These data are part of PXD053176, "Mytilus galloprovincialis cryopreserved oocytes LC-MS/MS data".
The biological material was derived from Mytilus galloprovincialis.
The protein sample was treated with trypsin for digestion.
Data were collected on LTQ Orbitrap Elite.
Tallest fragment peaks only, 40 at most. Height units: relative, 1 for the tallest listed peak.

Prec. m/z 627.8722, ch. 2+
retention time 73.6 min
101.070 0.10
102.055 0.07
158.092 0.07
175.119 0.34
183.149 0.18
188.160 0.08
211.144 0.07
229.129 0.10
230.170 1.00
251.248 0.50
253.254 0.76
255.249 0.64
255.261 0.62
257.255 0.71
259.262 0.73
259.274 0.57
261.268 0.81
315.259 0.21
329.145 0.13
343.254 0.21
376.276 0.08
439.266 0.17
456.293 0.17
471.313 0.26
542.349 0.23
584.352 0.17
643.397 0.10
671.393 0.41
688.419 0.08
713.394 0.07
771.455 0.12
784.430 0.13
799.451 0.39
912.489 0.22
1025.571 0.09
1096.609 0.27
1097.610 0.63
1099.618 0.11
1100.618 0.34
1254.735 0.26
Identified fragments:
| m/z | ion |
|---|---|
| 101.070 | imm(Q) |
| 102.055 | imm(E) |
| 158.092 | y1-NH3 |
| 175.119 | y1 |
| 229.129 | y2-NH3 |
| 230.170 | whole tag |
| 315.259 | a1 |
| 329.145 | internal QAE |
| 343.254 | b1 |
| 439.266 | y4-NH3 |
| 456.293 | y4 |
| 471.313 | b2 |
| 542.349 | b3 |
| 584.352 | y5 |
| 643.397 | a4 |
| 671.393 | b4 |
| 713.394 | y6 |
| 771.455 | a5 |
| 784.430 | y7 |
| 799.451 | b5 |
| 912.489 | y8 |
| 1254.735 | precursor |
Possible identities:
#1 [TMT6plex]-IQAEQPIAR (99%)
Formula: C52[13C]4H96N15[15N]O16 | Theoretical neutral mass: 1253.7295 Da | Error: +0.3 ppm | Share of listed intensity explained: 40% | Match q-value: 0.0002 | Protein match: Alpha-mannosidase (MGAL_10B082216, A0A8B6DBK2) | Position in protein: 124-132 | Species: Mytilus galloprovincialis | Measured neutral mass: 1253.730 Da | Residues the ladder does not order: P6-A8